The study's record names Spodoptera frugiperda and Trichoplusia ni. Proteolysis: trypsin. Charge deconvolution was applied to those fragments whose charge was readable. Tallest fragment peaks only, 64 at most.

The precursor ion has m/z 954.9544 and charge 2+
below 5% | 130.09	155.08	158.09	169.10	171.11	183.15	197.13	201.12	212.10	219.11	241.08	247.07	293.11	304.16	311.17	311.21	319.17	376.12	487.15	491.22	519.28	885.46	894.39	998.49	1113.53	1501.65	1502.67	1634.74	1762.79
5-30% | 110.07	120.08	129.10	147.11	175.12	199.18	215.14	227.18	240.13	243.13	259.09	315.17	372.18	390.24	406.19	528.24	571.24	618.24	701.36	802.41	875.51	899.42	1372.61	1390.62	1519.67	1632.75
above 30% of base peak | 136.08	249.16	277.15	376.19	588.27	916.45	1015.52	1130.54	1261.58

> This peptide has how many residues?
The peptide is 17 residues long.

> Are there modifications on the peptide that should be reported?
None to report.

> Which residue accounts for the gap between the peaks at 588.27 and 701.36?
The separation is 113.09, consistent with leucine or isoleucine (L/I) at residue mass 113.08.

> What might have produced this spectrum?
YLLEEMDVNTLPDGGSR
How sure: 0.99
Alternative assignments: none close

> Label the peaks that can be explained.
immonium Y (136.08), y1-NH3 (158.09), y1 (175.12), int(TL-H2O) (197.13), int(LL-CO) (199.18), int(TL) (215.14), int(LL) (227.18), int(EE-H2O) (241.08), int(LE) (243.13), int(MD) (247.07), a2 (249.16), int(EE) (259.09), b2 (277.15), int(VNT) (315.17), y3 (319.17), int(LEE) (372.18), int(EMD) (376.12), y4 (376.19), b3 (390.24), y5 (491.22), b4 (519.28), y6-NH3 (571.24), y6 (588.27), y7 (701.36), y8 (802.41), b7 (894.39), y9-NH3 (899.42), y9 (916.45), y10-NH3 (998.49), y10 (1015.52), y11-NH3 (1113.53), y11 (1130.54), y12 (1261.58), y13-H2O (1372.61), y13 (1390.62), y14-H2O (1501.65), y14-H2O M+1 (1502.67), y14 (1519.67), y15 (1632.75)

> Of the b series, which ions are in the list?
b2, b3, b4 and b7.

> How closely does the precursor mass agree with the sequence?
+0.4 ppm, based on a calculated m/z of 954.9540.

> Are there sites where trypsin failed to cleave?
None were missed.

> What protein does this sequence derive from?
SFRICE_004902 (SFRICE_004902, A0A2H1V518, Spodoptera frugiperda), residues 476 to 492; the same sequence is also encoded elsewhere (other genes: 1).